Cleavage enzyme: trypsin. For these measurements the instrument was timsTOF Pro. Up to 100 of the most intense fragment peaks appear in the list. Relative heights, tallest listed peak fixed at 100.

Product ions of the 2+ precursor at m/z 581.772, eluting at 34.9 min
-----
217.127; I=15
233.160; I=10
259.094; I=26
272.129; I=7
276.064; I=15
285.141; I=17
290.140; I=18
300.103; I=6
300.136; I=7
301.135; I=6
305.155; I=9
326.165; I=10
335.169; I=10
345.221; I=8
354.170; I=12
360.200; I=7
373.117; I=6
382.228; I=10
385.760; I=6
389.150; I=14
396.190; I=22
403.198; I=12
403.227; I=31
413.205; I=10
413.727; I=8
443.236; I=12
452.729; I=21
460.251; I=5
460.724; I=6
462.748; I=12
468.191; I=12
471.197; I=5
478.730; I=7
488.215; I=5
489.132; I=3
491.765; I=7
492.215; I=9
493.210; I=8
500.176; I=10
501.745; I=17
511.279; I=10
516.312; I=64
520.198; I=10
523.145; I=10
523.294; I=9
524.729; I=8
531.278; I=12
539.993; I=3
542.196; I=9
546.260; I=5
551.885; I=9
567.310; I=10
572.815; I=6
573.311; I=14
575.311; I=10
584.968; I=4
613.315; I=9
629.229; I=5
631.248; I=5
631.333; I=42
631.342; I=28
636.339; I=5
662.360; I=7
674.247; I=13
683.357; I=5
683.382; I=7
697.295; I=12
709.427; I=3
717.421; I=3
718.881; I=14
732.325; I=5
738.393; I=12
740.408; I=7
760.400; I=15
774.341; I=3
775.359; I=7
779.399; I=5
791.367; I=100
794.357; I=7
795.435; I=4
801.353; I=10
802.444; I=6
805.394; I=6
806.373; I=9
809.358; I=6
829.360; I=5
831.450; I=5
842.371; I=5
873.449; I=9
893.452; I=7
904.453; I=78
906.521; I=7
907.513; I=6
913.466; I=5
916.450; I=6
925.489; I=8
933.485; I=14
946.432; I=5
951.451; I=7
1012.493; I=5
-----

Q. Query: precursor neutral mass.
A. Mass (neutral) 1161.529 Da, computed as (m/z − 1.00728) × 2.

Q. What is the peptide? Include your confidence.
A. EELC(cam)DILDR
Match confidence: almost certain, 99%

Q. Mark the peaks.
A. 259.094 [b2], 290.140 [y2], 354.170 [b3-H2O], 389.150 [int. LC(cam)D], 396.190 [y6(2+)], 403.227 [y3], 452.729 [y7(2+)], 516.312 [y4], 629.229 [b5-H2O], 631.342 [y5], 774.341 [y6-NH3], 791.367 [y6], 904.453 [y7]